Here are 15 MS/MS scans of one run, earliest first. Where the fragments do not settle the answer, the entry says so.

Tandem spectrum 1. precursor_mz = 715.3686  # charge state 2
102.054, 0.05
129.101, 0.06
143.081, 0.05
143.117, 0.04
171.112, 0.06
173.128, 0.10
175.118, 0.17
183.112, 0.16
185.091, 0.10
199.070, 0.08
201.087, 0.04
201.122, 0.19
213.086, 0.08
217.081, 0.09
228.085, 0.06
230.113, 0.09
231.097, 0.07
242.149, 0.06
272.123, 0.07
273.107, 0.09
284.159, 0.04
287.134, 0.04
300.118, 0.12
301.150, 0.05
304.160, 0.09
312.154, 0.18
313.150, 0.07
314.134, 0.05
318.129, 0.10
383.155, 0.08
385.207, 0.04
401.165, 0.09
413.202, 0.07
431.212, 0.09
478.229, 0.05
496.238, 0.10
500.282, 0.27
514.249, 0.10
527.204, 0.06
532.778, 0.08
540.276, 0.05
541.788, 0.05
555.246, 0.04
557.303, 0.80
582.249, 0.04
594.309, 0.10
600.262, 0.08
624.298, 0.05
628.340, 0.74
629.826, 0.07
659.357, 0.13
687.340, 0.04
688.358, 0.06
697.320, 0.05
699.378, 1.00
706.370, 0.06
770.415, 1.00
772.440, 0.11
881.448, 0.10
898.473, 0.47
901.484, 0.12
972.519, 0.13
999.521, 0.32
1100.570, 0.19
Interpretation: no reliable match

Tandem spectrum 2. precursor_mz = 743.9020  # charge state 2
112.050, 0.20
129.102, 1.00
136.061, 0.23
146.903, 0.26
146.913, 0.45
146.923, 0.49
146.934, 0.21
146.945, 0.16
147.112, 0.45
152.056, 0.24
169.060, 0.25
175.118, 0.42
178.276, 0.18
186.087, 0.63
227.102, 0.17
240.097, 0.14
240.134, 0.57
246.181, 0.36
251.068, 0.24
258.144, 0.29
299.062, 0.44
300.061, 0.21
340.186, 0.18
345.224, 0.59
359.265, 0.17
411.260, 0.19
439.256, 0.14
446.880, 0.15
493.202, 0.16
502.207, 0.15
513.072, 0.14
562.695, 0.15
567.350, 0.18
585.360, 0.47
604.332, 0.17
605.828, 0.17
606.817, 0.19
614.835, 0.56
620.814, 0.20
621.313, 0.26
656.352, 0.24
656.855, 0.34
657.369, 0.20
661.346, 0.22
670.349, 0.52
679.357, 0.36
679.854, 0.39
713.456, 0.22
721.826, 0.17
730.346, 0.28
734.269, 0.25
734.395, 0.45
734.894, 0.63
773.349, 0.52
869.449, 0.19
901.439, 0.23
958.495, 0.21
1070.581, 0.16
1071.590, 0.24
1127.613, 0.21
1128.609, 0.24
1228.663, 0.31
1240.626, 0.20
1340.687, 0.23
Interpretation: KETGPMEKPEIVK picked at isotope +1
Est. probability: 99%
Modified residues: none | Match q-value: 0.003 | Order not fixed by the main ion series: P5-E7, P9-E10
Assigned peaks:
* 147.112 = y1 +K
* 246.181 = y2 +V
* 359.265 = y3 +I
* 585.360 = y5 +PE
* 713.456 = y6 +K
* 1070.581 = y9 +PME
* 1127.613 = y10 +G
* 1228.663 = y11 +T
* 614.835 = y11^2
* 679.357 = y12^2 +E
* 258.144 = b2 +KE
* 773.349 = b7
* 901.439 = b8 +K
* 1240.626 = b11 +PEI
* 620.814 = b11^2
* 670.349 = b12^2 +V
* 129.102 = y1-H2O
* 567.350 = y5-H2O
* 605.828 = y11-H2O^2
* 1340.687 = y12-NH3
* 240.134 = b2-H2O
* 661.346 = b12-H2O^2
* 734.395 = p-H2O^2
* 734.894 = p-NH3^2
* 227.102 = int PE
* 340.186 = int PEI
* 439.256 = int PEIV
* 621.313 = b11^2 iso1
* 679.854 = y12^2 iso1
* 1071.590 = y9 iso1
* 1128.609 = y10 iso1

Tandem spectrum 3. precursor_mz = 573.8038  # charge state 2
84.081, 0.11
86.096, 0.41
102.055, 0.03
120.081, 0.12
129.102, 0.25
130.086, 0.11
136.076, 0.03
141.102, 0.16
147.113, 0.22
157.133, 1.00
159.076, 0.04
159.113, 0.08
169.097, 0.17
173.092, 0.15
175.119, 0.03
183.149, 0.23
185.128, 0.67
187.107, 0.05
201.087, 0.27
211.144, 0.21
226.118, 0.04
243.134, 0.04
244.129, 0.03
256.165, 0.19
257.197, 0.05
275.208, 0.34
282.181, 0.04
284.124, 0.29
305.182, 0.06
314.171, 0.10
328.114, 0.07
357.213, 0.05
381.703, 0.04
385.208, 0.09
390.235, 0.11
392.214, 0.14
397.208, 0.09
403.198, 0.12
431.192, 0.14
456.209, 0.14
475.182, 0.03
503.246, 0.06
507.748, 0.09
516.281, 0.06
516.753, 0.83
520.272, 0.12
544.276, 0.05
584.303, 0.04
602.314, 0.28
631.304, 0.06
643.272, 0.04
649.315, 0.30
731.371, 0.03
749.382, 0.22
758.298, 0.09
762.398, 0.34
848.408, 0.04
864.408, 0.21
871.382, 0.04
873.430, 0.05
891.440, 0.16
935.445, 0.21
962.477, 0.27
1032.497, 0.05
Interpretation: LPADFPDDKK picked at isotope +1
Est. probability: 90%
Modified residues: none | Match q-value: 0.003 | Order not fixed by the main ion series: P6-D7
Assigned peaks:
* 147.113 = y1 +K
* 275.208 = y2 +K
* 390.235 = y3 +D
* 602.314 = y5 +PD
* 749.382 = y6 +F
* 864.408 = y7 +D
* 935.445 = y8 +A
* 1032.497 = y9 +P
* 516.753 = y9^2
* 211.144 = b2 +LP
* 282.181 = b3 +A
* 397.208 = b4 +D
* 544.276 = b5 +F
* 871.382 = b8 +PDD
* 129.102 = y1-H2O
* 130.086 = y1-NH3
* 257.197 = y2-H2O
* 584.303 = y5-H2O
* 731.371 = y6-H2O
* 507.748 = y9-H2O^2
* 183.149 = a2
* 516.281 = a5
* 284.124 = int PAD
* 328.114 = int PDD
* 431.192 = int PADF
* 456.209 = int PDDK
* 475.182 = int DFPD
* 643.272 = int PADFPD
* 84.081 = K-NH3 immonium
* 86.096 = L/I immonium
* 120.081 = F immonium

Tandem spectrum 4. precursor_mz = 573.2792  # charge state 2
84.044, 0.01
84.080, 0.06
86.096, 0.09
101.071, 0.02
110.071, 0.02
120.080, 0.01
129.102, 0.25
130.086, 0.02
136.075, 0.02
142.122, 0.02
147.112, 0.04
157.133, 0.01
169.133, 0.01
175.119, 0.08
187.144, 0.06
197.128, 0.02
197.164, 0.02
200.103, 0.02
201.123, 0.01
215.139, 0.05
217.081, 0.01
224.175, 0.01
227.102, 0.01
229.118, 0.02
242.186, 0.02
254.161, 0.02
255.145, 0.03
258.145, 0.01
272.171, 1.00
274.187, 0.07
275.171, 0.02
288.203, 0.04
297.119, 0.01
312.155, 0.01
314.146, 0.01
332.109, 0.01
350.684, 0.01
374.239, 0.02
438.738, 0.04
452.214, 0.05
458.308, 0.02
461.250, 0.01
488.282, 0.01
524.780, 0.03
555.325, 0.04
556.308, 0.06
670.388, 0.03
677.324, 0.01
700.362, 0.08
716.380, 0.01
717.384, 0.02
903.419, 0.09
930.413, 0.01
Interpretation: LTDDPDVDVR picked at isotope +1
Est. probability: 99%
Modified residues: none | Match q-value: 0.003 | Order not fixed by the main ion series: L1-T2, P5-D6, V7-D8
Assigned peaks:
* 175.119 = y1 +R
* 274.187 = y2 +V
* 488.282 = y4 +VD
* 700.362 = y6 +PD
* 350.684 = y6^2
* 930.413 = y8 +DD
* 215.139 = b2 +LT
* 197.128 = b2-H2O
* 312.155 = b3-H2O
* 187.144 = a2
* 86.096 = L/I immonium

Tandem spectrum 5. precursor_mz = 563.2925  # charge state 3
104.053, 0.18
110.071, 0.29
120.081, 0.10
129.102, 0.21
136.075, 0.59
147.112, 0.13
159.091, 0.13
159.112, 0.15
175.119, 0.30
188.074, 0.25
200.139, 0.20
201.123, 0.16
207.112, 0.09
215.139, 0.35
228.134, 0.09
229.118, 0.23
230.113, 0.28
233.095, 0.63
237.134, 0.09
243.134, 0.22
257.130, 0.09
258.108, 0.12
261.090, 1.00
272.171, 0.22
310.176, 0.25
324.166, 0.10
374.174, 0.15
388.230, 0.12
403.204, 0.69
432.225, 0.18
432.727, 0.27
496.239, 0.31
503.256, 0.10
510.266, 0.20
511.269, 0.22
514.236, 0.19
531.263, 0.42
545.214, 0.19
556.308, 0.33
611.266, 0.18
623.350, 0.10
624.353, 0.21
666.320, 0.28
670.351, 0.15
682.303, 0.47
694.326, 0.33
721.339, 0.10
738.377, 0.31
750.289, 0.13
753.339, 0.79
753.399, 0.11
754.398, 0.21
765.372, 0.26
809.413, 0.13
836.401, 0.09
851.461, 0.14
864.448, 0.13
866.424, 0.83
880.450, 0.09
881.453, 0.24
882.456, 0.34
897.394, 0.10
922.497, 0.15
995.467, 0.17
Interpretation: LLSHSEAIAAYQGGNR picked at isotope +1
Est. probability: 90%
Modified residues: none | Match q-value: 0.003 | Order not fixed by the main ion series: L1-A7, G13-N15
Assigned peaks:
* 175.119 = y1 +R
* 403.204 = y4 +GGN
* 531.263 = y5 +Q
* 694.326 = y6 +Y
* 836.401 = y8 +AA
* 738.377 = b7
* 851.461 = b8 +I
* 922.497 = b9 +A
* 514.236 = y5-NH3
* 110.071 = H immonium
* 136.075 = Y immonium

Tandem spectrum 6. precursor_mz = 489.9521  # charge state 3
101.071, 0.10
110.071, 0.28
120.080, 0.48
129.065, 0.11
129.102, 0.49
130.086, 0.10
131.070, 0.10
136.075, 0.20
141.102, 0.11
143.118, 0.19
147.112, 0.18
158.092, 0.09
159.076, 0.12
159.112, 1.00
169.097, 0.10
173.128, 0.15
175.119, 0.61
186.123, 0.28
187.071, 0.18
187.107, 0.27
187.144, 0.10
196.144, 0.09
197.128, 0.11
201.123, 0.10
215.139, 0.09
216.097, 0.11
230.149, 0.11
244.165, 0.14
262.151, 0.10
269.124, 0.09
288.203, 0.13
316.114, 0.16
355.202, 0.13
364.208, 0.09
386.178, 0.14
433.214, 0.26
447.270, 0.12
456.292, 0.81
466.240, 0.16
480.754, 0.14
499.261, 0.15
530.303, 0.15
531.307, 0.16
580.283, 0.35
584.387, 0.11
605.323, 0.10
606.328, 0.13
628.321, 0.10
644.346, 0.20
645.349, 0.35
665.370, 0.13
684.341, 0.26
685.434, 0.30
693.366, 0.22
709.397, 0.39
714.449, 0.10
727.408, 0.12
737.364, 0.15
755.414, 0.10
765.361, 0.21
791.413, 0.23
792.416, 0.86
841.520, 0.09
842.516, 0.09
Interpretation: RDNIQGVTKPAIR
Est. probability: 99%
Modified residues: none | Precursor error: +1.8 ppm | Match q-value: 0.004 | Order not fixed by the main ion series: R1-N3, P10-A11
Assigned peaks:
* 175.119 = y1 +R
* 288.203 = y2 +I
* 456.292 = y4 +PA
* 584.387 = y5 +K
* 685.434 = y6 +T
* 841.520 = y8 +GV
* 386.178 = b3 +RDN
* 499.261 = b4 +I
* 684.341 = b6 +QG
* 158.092 = y1-NH3
* 101.071 = Q immonium
* 842.516 = y8 iso1

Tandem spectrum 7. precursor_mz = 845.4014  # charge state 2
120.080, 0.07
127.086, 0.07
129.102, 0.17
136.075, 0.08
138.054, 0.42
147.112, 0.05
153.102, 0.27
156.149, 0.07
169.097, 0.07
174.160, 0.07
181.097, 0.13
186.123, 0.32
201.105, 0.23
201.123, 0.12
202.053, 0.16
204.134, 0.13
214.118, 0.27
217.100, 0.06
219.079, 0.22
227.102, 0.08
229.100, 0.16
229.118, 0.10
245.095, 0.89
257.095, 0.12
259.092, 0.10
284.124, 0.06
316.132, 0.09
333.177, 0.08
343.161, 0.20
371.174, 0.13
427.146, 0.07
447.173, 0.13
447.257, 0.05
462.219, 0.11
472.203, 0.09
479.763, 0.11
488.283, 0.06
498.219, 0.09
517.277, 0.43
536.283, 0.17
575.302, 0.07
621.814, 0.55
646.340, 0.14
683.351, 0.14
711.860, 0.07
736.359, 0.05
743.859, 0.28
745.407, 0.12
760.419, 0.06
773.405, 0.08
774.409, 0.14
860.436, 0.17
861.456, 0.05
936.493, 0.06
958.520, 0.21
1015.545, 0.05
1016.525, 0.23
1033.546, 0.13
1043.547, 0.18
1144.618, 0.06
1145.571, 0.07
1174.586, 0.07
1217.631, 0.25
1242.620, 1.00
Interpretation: AM(+15.99)PMPEGVDVAIEEGK picked at isotope +1
Est. probability: 90%
Other contenders: AMPM(+15.99)PEGVDVAIEEGK picked at isotope +1 (prob. 10%)
Too few site-determining ions to place the modification firmly.
Modified residues: oxidation on M2 | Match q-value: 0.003 | Order not fixed by the main ion series: A1-M2, G7-V8
Assigned peaks, assuming the first:
* 147.112 = y1 +K
* 204.134 = y2 +G
* 333.177 = y3 +E
* 462.219 = y4 +E
* 575.302 = y5 +I
* 646.340 = y6 +A
* 745.407 = y7 +V
* 860.436 = y8 +D
* 1016.525 = y10 +GV
* 1145.571 = y11 +E
* 1242.620 = y12 +P
* 621.814 = y12^2
* 219.079 = b2 +AM(+15.99)
* 316.132 = b3 +P
* 447.173 = b4 +M
* 129.102 = y1-H2O
* 186.123 = y2-H2O
* 284.124 = int PEG
* 498.219 = int PEGVD

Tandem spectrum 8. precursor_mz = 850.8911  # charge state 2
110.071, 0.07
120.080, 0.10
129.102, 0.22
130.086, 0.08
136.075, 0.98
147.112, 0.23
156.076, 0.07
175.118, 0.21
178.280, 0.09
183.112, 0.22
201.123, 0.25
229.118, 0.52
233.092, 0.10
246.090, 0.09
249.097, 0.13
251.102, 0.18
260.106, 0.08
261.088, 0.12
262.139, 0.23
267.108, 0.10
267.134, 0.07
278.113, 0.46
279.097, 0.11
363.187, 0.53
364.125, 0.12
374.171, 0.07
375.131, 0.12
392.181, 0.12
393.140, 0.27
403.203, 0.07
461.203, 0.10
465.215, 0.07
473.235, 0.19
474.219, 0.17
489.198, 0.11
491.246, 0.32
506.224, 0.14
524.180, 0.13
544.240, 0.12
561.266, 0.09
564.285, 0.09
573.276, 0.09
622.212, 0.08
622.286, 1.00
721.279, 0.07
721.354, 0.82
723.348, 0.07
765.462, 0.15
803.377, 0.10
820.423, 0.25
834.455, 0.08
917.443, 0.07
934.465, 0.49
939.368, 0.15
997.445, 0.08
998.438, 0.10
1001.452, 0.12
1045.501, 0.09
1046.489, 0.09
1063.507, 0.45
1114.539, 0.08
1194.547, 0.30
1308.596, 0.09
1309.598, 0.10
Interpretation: IDYNMENVVMQTDK picked at isotope +1
Est. probability: 99%
Modified residues: none | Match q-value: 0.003 | Order not fixed by the main ion series: I1-D2
Assigned peaks:
* 147.112 = y1 +K
* 262.139 = y2 +D
* 363.187 = y3 +T
* 491.246 = y4 +Q
* 622.286 = y5 +M
* 721.354 = y6 +V
* 820.423 = y7 +V
* 934.465 = y8 +N
* 1063.507 = y9 +E
* 1194.547 = y10 +M
* 1308.596 = y11 +N
* 229.118 = b2 +ID
* 392.181 = b3 +Y
* 506.224 = b4 +N
* 129.102 = y1-H2O
* 130.086 = y1-NH3
* 473.235 = y4-H2O
* 474.219 = y4-NH3
* 917.443 = y8-NH3
* 1045.501 = y9-H2O
* 1046.489 = y9-NH3
* 374.171 = b3-H2O
* 489.198 = b4-NH3
* 201.123 = a2
* 246.090 = int NM
* 251.102 = int DY-CO
* 260.106 = int MQ
* 261.088 = int ME
* 278.113 = int YN
* 279.097 = int DY
* 375.131 = int NME
* 393.140 = int DYN
* 524.180 = int DYNM
* 136.075 = Y immonium
* 1309.598 = y11 iso1

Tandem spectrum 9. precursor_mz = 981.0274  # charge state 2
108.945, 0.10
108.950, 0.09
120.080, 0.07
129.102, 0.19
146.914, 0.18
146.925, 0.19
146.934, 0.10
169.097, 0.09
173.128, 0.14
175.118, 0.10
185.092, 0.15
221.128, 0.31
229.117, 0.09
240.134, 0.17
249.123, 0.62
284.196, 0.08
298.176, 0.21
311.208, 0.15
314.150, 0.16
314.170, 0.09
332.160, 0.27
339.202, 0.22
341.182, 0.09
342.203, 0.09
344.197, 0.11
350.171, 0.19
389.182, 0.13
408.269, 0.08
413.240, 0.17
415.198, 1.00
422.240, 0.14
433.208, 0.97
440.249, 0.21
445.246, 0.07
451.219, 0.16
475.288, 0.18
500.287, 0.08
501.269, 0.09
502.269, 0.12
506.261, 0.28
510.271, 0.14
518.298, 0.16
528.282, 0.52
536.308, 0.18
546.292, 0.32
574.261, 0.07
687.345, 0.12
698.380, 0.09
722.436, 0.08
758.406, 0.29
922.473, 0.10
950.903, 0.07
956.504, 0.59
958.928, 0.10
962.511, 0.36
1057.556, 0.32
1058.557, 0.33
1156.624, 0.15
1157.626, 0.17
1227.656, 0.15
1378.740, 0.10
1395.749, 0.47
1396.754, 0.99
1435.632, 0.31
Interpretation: TFTTIPAAVTPTPADGALSK picked at isotope +2
Est. probability: 99%
Modified residues: none | Order not fixed by the main ion series: T1-F2, P6-A7, P11-T12, P13-D15, G16-K20
Assigned peaks:
* 475.288 = y5
* 758.406 = y8 +PAD
* 956.504 = y10 +PT
* 1057.556 = y11 +T
* 1156.624 = y12 +V
* 1227.656 = y13 +A
* 1395.749 = y15 +PA
* 698.380 = y15^2
* 249.123 = b2 +TF
* 350.171 = b3 +T
* 451.219 = b4 +T
* 129.102 = y1-H2O
* 332.160 = b3-H2O
* 433.208 = b4-H2O
* 546.292 = b5-H2O
* 221.128 = a2
* 240.134 = int PAA
* 298.176 = int VTP
* 339.202 = int PAAV
* 413.240 = int TTIP
* 440.249 = int PAAVT
* 120.080 = F immonium
* 1058.557 = y11 iso1
* 1157.626 = y12 iso1
* 1396.754 = y15 iso1

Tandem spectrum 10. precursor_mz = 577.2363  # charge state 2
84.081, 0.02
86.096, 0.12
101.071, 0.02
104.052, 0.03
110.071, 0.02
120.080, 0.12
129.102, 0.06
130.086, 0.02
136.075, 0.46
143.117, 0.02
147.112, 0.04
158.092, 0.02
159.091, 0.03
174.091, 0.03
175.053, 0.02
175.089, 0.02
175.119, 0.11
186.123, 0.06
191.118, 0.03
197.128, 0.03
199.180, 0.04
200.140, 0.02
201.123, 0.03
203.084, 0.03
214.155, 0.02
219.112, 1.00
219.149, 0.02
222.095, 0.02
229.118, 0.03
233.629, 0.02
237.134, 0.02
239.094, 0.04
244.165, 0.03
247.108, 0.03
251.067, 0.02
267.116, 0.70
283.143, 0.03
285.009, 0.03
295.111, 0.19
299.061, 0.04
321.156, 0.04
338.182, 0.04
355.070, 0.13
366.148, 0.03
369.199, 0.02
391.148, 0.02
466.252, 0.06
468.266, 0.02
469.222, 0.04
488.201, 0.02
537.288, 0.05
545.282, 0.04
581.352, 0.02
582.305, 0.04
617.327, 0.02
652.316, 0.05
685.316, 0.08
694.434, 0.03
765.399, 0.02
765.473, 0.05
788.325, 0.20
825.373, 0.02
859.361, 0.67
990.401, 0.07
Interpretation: YMACCLMYR
Est. probability: 99%
Modified residues: none | Precursor error: -0.7 ppm | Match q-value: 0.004 | Order not fixed by the main ion series: none
Assigned peaks:
* 175.119 = y1 +R
* 338.182 = y2 +Y
* 469.222 = y3 +M
* 582.305 = y4 +L
* 685.316 = y5 +C
* 788.325 = y6 +C
* 859.361 = y7 +A
* 990.401 = y8 +M
* 295.111 = b2 +YM
* 366.148 = b3 +A
* 158.092 = y1-NH3
* 321.156 = y2-NH3
* 283.143 = y4-NH3^2
* 267.116 = a2
* 175.053 = int AC
* 175.089 = int MA-CO
* 203.084 = int MA
* 391.148 = int ACCL
* 86.096 = L/I immonium
* 104.052 = M immonium
* 136.075 = Y immonium

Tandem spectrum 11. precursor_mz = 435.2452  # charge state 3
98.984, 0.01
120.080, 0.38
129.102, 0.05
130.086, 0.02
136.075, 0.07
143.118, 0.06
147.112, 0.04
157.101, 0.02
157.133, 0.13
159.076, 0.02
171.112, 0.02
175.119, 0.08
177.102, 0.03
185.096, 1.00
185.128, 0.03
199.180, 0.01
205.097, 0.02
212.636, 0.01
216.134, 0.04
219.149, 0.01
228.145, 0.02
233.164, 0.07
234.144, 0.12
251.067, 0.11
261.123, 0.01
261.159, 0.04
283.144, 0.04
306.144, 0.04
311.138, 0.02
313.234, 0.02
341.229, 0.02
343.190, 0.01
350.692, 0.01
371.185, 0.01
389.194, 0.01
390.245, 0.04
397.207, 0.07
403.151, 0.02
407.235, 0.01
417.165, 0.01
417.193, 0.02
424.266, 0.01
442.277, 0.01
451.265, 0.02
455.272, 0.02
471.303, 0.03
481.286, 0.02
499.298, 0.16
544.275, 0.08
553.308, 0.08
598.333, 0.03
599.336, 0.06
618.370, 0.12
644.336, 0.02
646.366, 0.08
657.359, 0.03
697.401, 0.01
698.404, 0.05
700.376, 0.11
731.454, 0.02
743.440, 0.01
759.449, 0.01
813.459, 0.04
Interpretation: RALTGFLFYSK picked at isotope +1
Est. probability: 99%
Modified residues: none | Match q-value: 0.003 | Order not fixed by the main ion series: R1-A2
Assigned peaks:
* 147.112 = y1 +K
* 234.144 = y2 +S
* 397.207 = y3 +Y
* 544.275 = y4 +F
* 657.359 = y5 +L
* 228.145 = b2 +RA
* 341.229 = b3 +L
* 442.277 = b4 +T
* 499.298 = b5 +G
* 646.366 = b6 +F
* 759.449 = b7 +L
* 129.102 = y1-H2O
* 130.086 = y1-NH3
* 216.134 = y2-H2O
* 424.266 = b4-H2O
* 212.636 = b4-H2O^2
* 481.286 = b5-H2O
* 313.234 = a3
* 471.303 = a5
* 618.370 = a6
* 731.454 = a7
* 306.144 = int TGF
* 120.080 = F immonium
* 136.075 = Y immonium

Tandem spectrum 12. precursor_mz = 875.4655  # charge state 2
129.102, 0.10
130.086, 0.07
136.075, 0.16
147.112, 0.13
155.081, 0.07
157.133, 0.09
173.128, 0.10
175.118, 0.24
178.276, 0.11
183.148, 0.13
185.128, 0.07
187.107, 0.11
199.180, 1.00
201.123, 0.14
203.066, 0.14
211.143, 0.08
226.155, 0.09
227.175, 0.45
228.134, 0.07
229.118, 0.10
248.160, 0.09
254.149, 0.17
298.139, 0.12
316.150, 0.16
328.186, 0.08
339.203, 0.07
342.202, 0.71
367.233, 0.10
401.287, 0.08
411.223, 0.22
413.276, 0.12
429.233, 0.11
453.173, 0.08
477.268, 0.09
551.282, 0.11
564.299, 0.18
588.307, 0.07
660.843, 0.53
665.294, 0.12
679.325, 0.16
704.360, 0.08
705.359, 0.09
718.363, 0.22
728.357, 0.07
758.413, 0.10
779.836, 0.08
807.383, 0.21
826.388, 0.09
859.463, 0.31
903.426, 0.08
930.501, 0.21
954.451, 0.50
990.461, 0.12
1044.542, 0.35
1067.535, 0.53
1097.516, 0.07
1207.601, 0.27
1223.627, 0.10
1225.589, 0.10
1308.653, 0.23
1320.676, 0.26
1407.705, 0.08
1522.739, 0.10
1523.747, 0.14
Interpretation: LIDSPGVLFQDSTQTK picked at isotope +1
Est. probability: 90%
Modified residues: none | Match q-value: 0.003 | Order not fixed by the main ion series: G6-V7, T13-Q14
Assigned peaks:
* 147.112 = y1 +K
* 248.160 = y2 +T
* 477.268 = y4 +TQ
* 564.299 = y5 +S
* 679.325 = y6 +D
* 807.383 = y7 +Q
* 954.451 = y8 +F
* 1067.535 = y9 +L
* 1223.627 = y11 +GV
* 1320.676 = y12 +P
* 660.843 = y12^2
* 1407.705 = y13 +S
* 704.360 = y13^2
* 1522.739 = y14 +D
* 227.175 = b2 +LI
* 342.202 = b3 +D
* 429.233 = b4 +S
* 129.102 = y1-H2O
* 130.086 = y1-NH3
* 411.223 = b4-H2O
* 199.180 = a2
* 155.081 = int PG
* 201.123 = int ID-CO
* 203.066 = int DS
* 229.118 = int ID
* 254.149 = int PGV
* 298.139 = int IDS-H2O
* 316.150 = int IDS
* 367.233 = int PGVL
* 1523.747 = y14 iso1

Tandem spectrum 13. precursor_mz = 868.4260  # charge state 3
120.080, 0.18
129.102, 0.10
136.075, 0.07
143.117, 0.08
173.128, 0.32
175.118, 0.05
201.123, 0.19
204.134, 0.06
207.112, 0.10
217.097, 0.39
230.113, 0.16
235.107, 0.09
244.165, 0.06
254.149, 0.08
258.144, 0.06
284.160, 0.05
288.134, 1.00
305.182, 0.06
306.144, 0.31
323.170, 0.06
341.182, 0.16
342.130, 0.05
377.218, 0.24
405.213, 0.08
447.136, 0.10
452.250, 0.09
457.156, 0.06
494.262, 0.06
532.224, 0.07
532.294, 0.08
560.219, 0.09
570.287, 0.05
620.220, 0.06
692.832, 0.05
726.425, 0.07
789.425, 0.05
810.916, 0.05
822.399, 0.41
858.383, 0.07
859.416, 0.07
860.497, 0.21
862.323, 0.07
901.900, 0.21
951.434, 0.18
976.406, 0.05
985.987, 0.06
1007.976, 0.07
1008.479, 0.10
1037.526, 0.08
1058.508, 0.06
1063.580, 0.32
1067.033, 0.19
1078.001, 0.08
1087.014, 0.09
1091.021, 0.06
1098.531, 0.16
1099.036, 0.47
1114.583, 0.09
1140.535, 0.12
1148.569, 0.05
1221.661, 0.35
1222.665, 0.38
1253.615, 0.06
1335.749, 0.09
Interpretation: FSAVPEDDYN(+0.98)QLPTYPLRPSYK picked at isotope +2
Est. probability: 75%
Other contenders: FSAVPEDDYNQ(+0.98)LPTYPLRPSYK picked at isotope +2 (prob. 15%)
Assigned peaks, assuming the first:
* 494.262 = y4
* 860.497 = y7 +PLR
* 1221.661 = y10 +PTY
* 789.425 = y13^2 +N(+0.98)QL
* 985.987 = y16^2 +DDY
* 1099.036 = y18^2 +PE
* 1148.569 = y19^2 +V
* 235.107 = b2 +FS
* 306.144 = b3 +A
* 405.213 = b4 +V
* 129.102 = y1-H2O
* 217.097 = b2-H2O
* 288.134 = b3-H2O
* 207.112 = a2
* 377.218 = a4
* 258.144 = int SAV
* 342.130 = int PED
* 457.156 = int PEDD
* 620.220 = int PEDDY
* 120.080 = F immonium
* 136.075 = Y immonium
* 1222.665 = y10 iso1

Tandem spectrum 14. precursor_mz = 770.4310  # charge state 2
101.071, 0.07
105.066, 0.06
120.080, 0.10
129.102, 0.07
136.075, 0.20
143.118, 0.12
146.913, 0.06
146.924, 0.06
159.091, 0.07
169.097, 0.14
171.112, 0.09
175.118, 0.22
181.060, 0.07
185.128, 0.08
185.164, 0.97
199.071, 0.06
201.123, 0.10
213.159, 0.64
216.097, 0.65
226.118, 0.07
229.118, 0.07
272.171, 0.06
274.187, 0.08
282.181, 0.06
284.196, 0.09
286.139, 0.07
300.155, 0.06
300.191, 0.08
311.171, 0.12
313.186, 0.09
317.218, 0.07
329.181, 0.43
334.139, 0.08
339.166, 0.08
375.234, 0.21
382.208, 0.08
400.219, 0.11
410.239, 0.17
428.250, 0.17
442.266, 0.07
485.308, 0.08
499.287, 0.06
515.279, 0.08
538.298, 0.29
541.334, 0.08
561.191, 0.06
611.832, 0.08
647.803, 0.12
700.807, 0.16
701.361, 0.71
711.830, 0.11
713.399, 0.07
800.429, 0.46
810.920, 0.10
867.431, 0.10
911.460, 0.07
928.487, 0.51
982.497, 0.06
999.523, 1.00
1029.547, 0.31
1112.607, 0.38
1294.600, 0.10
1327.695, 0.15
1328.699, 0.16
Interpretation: not identified

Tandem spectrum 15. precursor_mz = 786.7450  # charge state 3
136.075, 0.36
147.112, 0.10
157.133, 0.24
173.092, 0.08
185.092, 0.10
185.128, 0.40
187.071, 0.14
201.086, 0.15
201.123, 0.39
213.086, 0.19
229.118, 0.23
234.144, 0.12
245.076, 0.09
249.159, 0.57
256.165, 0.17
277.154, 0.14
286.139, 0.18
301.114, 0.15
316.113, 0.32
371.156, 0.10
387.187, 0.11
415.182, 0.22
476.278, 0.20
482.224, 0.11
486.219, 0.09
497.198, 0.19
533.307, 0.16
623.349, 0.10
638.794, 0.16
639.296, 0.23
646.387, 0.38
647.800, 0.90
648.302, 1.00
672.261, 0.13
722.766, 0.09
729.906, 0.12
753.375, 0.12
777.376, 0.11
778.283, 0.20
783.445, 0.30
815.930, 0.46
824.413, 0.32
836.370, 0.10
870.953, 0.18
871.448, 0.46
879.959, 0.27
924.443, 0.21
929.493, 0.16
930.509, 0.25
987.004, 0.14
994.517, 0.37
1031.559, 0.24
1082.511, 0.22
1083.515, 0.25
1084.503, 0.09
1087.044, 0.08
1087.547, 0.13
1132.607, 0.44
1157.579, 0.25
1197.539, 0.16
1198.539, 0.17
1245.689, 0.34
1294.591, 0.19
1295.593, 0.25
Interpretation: LAAEDVQGDNVLTTFHGLSLTR picked at isotope +1
Est. probability: 99%
Modified residues: none | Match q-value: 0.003 | Order not fixed by the main ion series: L1-A2, G8-D9, N10-V11, G17-L18, S19-R22
Assigned peaks:
* 476.278 = y4
* 646.387 = y6 +GL
* 783.445 = y7 +H
* 930.509 = y8 +F
* 1031.559 = y9 +T
* 1132.607 = y10 +T
* 1245.689 = y11 +L
* 623.349 = y11^2
* 729.906 = y13^2 +NV
* 815.930 = y15^2 +GD
* 879.959 = y16^2 +Q
* 929.493 = y17^2 +V
* 987.004 = y18^2 +D
* 1087.044 = y20^2 +AE
* 185.128 = b2 +LA
* 256.165 = b3 +A
* 870.953 = y16-H2O^2
* 871.448 = y16-NH3^2
* 482.224 = b5-H2O
* 157.133 = a2
* 301.114 = int QGD
* 316.113 = int AED
* 415.182 = int AEDV
* 1087.547 = y20^2 iso1

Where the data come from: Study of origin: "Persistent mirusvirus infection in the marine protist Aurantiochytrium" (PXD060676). The study asks whether two mirusvirus-like genomic elements in the marine protist Aurantiochytrium limacinum, an episome (AurliV-1) and a chromosomal integrant (AurliV-2), are expressed and produce virions. Proteomes of cells grown in standard medium and under starvation were compared by label-free DDA and DIA LC-MS/MS to detect and quantify viral proteins. Recorded for this sample: organism: Aurantiochytrium limacinum; strain: ATCC MYA-1381. Digest: trypsin. Spectra from Orbitrap Fusion Lumos, fragmentation method HCD.